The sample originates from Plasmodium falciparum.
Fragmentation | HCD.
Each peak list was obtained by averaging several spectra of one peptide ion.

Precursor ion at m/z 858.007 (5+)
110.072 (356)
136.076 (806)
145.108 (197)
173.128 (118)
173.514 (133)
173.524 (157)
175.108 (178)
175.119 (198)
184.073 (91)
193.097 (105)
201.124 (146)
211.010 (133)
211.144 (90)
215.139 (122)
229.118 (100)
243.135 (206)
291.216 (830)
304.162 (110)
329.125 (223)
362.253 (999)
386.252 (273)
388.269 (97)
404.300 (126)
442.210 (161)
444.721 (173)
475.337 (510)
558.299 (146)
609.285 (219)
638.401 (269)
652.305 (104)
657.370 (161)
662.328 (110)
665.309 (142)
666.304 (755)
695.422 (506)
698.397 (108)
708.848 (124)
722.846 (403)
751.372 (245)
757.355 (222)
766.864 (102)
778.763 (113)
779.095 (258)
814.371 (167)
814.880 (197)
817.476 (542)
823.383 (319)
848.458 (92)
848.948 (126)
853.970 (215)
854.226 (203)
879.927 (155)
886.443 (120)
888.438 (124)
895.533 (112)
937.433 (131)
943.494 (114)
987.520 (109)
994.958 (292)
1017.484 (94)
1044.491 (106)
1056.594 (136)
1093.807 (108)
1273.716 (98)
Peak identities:
ion	m/z
y1 +K[+144.1021]	291.22
y2 +A	362.25
y3 +I	475.34
y4 +Y	638.40
y5 +G	695.42
y7 +SL	895.53
b5	751.37
b6 +H	888.44
b6^2	444.72
b9^2 +VDD	609.29
b10^2 +N	666.30
b11^2 +I	722.85
b13^2 +SN	823.38
b14^2 +I	879.93
b15^2 +D	937.43
b16^2 +D	994.96
b17^2 +V	1044.49
b12-H2O^2	757.36
b13-H2O^2	814.37
b13-NH3^2	814.88
int(IS-CO)	173.13
int(IS)	201.12
int(LE-CO)	215.14
int(ID)	229.12
int(LE)	243.14
immonium H	110.07
immonium Y	136.08
whole tag	145.11
Best match: [+144.1021]-NSYLEHVDDNISNIDDVSSC[+57.0215]LFNHDDDISLGYIAK[+144.1021] [near certain]
PTMs: an iTRAQ 4-plex tag on the N-terminus, carbamidomethylation on C20 and an iTRAQ 4-plex tag on K35 | Molecular formula: C179[13C]6H281N47[15N]2O66S | Monoisotopic mass: 4285.0001 Da | Explained intensity: 62% | Bond coverage: 16 of 34 | Residues whose order the peaks leave open: N1-E5, V7-D9, S12-N13, S18-I28, S29-L30